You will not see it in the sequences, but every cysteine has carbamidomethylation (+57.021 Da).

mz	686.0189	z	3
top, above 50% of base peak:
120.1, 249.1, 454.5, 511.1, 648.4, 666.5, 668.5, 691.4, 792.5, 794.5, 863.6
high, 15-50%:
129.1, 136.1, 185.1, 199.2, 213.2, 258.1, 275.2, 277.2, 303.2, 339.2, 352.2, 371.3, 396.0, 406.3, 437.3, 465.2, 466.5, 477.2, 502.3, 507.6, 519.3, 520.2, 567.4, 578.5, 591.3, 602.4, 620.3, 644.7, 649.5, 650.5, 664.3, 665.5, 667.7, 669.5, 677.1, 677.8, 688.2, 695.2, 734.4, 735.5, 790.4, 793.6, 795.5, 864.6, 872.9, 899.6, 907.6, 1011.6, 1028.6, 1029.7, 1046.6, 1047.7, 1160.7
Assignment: LYEINAPSGTFAGSPYLQK
Probability: 99%
Monoisotopic mass: 2055.0313 Da; Mass error: +1.7 ppm; Bond coverage: 10 of 18; Neutral mass: 2055.035 Da; Stretches of unproven order: L1-Y2, N5-A6, P7-T10, P15-L17, Q18-K19
Fragment annotation: 120.1 = F immonium, 129.1 = y1-H2O or y2-H2O²⁺, 136.1 = Y immonium, 258.1 = y2-NH3, 275.2 = y2, 277.2 = b2, 371.3 = y3-NH3, 406.3 = b3, 519.3 = b4, 648.4 = y5, 649.5 = y5+i, 677.1 = y13²⁺, 735.5 = y6, 792.5 = y7, 793.6 = y7+i, 863.6 = y8, 864.6 = y8+i, 1028.6 = b10-H2O, 1046.6 = b10

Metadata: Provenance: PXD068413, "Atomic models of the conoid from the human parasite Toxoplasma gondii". Organism: Toxoplasma gondii. The protein sample was treated with trypsin for digestion. Data acquired on Orbitrap Eclipse. Fragment tolerance: 0.5 m/z.